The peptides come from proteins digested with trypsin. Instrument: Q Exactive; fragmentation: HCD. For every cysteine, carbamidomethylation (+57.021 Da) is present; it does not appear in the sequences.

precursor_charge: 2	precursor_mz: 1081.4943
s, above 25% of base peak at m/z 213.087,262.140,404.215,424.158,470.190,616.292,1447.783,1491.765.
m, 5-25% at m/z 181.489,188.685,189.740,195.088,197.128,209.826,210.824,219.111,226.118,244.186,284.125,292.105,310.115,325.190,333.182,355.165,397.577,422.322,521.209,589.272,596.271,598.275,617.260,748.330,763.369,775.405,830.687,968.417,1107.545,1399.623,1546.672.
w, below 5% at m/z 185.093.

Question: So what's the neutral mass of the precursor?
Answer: From (m/z − 1.00728) × 2 we get 2160.974 Da.

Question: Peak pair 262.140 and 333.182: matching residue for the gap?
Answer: The gap equals 71.042 and corresponds to alanine (A), which has a residue mass of 71.037.

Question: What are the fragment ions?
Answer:
262.140,y2 +DK
333.182,y3 +A
404.215,y4 +A
616.292,y6 +PD
763.369,y7 +F
195.088,b2 +HG
310.115,b3 +D
424.158,b4 +N
521.209,b5 +P
748.330,b7 +LN
968.417,b9 +GY
1399.623,b13
1546.672,b14 +F
598.275,y6-H2O
589.272,y11-NH3^2
292.105,b3-H2O
617.260,b6-NH3
185.093,int(PD-CO)
213.087,int(PD)
219.111,int(AF)
284.125,int(PDA)
325.190,int(NPL)
355.165,int(PDAA)
470.190,int(PDAAD)

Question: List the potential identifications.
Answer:
1. HGDNPLNGYSICAFPDAADK	0.90